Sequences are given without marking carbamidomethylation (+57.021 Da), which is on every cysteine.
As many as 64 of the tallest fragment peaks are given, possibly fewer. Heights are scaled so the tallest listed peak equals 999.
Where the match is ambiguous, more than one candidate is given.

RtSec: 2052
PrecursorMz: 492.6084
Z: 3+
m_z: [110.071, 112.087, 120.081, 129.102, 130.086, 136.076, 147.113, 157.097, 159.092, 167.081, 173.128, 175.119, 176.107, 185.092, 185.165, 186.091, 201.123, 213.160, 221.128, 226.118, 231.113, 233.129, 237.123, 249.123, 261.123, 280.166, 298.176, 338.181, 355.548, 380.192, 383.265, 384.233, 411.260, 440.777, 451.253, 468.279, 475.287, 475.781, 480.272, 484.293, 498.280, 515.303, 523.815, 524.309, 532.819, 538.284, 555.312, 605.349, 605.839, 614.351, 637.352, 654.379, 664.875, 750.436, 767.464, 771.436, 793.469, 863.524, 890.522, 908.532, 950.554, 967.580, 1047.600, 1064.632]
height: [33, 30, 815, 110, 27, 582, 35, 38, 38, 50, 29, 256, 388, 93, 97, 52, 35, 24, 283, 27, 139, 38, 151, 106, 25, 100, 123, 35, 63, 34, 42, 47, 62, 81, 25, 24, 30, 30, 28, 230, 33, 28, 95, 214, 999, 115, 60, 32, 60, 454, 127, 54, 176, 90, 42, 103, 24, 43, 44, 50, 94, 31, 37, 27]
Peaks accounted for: 175.119 is y1 +R; 468.279 is y3 +HR; 555.312 is y4 +S; 654.379 is y5 +V; 767.464 is y6 +L; 384.233 is y6++; 440.777 is y7++ +L; 967.580 is y8 +S; 484.293 is y8++; 1064.632 is y9 +P; 532.819 is y9++; 355.548 is y9+++; 614.351 is y10++ +Y; 664.875 is y11++ +T; 249.123 is b2 +FT; 451.253 is y3-NH3; 538.284 is y4-NH3; 637.352 is y5-NH3; 750.436 is y6-NH3; 863.524 is y7-NH3; 950.554 is y8-NH3; 475.287 is y8-H2O++; 475.781 is y8-NH3++; 1047.600 is y9-NH3; 523.815 is y9-H2O++; 524.309 is y9-NH3++; 605.349 is y10-H2O++; 605.839 is y10-NH3++; 231.113 is b2-H2O; 221.128 is a2; 157.097 is internal PS-CO; 167.081 is internal PS-H2O; 173.128 is internal SL-CO; 185.092 is internal PS; 185.165 is internal LV-CO; 201.123 is internal SL; 213.160 is internal LV; 233.129 is internal YP-CO; 261.123 is internal YP; 280.166 is internal PSL-H2O; 298.176 is internal PSL; 411.260 is internal PSLL; 110.071 is H immonium; 112.087 is R-NH3 immonium; 120.081 is F immonium; 136.076 is Y immonium
Candidate sequences: {"FTYPSLLVSHRR": 0.99}
Formula: C68H106N20O17
Calculated monoisotopic mass: 1474.8045 Da
Precursor error: -0.8 ppm
Intensity explained: 83%
Measured neutral mass: 1474.803 Da
Stretches of unproven order: H10-R11

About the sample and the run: Recorded for this sample: run type: standard. Fragmentation method: HCD. The peptides are synthetic standards.